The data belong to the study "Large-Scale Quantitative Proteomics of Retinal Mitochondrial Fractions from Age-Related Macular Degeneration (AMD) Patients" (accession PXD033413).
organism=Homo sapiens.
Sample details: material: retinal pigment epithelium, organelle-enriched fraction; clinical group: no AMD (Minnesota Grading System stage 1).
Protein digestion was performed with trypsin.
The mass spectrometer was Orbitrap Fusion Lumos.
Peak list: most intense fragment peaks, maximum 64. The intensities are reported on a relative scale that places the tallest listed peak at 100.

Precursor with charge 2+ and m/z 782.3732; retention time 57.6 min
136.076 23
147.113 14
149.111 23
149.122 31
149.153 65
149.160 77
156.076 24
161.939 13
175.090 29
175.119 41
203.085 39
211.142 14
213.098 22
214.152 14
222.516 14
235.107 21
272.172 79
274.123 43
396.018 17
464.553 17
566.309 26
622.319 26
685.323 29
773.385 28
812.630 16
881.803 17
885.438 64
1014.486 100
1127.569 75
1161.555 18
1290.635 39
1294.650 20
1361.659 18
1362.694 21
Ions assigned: 175.119 -> y1 +R, 685.323 -> y5, 885.438 -> y7 +SI, 1014.486 -> y8 +E, 1127.569 -> y9 +L, 1290.635 -> y10 +Y, 1361.659 -> y11 +A, 203.085 -> b2 +AM, 274.123 -> b3 +A, 175.090 -> a2, 235.107 -> int(AY), 136.076 -> imm(Y)
Ranked matches:
1. AMAYLESINC[Carbamidomethyl]VHR, secure, 99%
Elemental formula: C66H106N20O20S2; Precursor mass error: -1.0 ppm; Matched intensity: 47%; Backbone bonds with an ion: 7 of 12; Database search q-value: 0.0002; Protein: Protein-tyrosine kinase 2-beta (PTK2B, Q14289); Precursor neutral mass: 1562.732 Da; Residues whose order the peaks leave open: A1-M2, S7-I8, N9-H12